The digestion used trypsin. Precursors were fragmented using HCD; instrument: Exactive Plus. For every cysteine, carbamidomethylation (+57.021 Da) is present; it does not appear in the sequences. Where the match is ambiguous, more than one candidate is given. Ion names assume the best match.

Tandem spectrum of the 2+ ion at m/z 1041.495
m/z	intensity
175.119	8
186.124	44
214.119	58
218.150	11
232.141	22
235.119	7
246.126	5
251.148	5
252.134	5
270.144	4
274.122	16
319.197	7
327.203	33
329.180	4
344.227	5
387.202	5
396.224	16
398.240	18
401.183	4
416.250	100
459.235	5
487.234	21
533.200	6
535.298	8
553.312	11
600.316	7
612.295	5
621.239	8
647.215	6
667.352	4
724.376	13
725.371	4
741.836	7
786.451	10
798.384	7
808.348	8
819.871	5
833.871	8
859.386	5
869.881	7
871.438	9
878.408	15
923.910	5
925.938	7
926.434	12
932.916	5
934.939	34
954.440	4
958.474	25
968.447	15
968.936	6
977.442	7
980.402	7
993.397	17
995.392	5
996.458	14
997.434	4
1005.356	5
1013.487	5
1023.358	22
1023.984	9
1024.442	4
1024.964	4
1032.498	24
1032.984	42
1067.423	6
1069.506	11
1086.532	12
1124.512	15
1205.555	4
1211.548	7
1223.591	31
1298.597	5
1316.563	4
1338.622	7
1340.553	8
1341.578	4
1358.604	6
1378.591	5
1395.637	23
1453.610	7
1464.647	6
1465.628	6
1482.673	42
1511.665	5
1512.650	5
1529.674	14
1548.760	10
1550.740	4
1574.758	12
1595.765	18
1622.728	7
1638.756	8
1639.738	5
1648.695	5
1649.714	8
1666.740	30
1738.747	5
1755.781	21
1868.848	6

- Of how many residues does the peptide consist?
  Its length is 19 residues.

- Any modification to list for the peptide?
  No, none to report.

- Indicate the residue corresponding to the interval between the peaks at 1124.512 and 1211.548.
  A gap of 87.036 fits serine (S), residue mass 87.032.

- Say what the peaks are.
  186.124 [a_2], 214.119 [b_2], 218.150 [y_2], 235.119 [internal HP], 246.126 [internal LC-CO], 252.134 [internal PTA-H2O], 270.144 [internal PTA], 274.122 [internal LC], 319.197 [y_3], 327.203 [b_3], 398.240 [y_4-H2O], 416.250 [y_4], 459.235 [a_4], 487.234 [b_4], 535.298 [y_5-H2O], 553.312 [y_5], 600.316 [b_5], 612.295 [y_11(2+)], 667.352 [y_6], 724.376 [y_7], 741.836 [y_14(2+)], 798.384 [y_15(2+)], 833.871 [b_15(2+)], 859.386 [b_8], 869.881 [y_16-NH3(2+)], 871.438 [y_8], 878.408 [y_16(2+)], 923.910 [b_17-H2O(2+)], 925.938 [y_17-H2O(2+)], 926.434 [y_17-NH3(2+)], 932.916 [b_17(2+)], 934.939 [y_17(2+)], 958.474 [y_9], 968.447 [b_18(2+)], 996.458 [b_9], 1032.498 [prec-H2O(2+)], 1032.984 [prec-NH3(2+)], 1069.506 [y_10-NH3], 1086.532 [y_10], 1124.512 [b_10], 1211.548 [b_11], 1223.591 [y_11], 1338.622 [y_12], 1341.578 [b_12-NH3], 1358.604 [b_12], 1378.591 [y_13-NH3], 1395.637 [y_13], 1464.647 [y_14-H2O], 1465.628 [y_14-NH3], 1482.673 [y_14], 1511.665 [b_14-H2O], 1512.650 [b_14-NH3], 1529.674 [b_14], 1595.765 [y_15], 1649.714 [b_15-NH3], 1666.740 [b_15], 1738.747 [y_16-NH3], 1755.781 [y_16], 1868.848 [y_17]

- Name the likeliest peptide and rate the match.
  NVLCLSGDHQSFGNHPTAK [high]